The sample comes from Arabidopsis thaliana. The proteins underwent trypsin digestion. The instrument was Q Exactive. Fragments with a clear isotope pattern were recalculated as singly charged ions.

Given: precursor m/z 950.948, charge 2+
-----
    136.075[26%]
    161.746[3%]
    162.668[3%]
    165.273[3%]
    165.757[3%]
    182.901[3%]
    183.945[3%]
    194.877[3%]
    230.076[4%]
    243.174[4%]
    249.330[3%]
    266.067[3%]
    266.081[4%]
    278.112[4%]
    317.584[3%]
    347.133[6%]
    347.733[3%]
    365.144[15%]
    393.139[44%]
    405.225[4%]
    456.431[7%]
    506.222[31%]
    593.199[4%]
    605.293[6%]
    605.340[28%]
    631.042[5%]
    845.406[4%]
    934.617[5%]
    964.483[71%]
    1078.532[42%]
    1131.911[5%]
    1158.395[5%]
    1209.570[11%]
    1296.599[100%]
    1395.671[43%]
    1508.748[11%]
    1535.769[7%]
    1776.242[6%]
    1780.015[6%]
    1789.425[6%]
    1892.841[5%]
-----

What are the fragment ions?
* 136.075 = imm. Y
* 230.076 = b3
* 278.112 = int GGY
* 365.144 = a4
* 393.139 = b4
* 405.225 = y3
* 506.222 = b5
* 605.293 = b6
* 605.340 = y5
* 964.483 = y8
* 1078.532 = y9
* 1209.570 = y10
* 1296.599 = y11
* 1395.671 = y12
* 1508.748 = y13

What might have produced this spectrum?
DGGYLVSMNPFDTVVMR [0.99]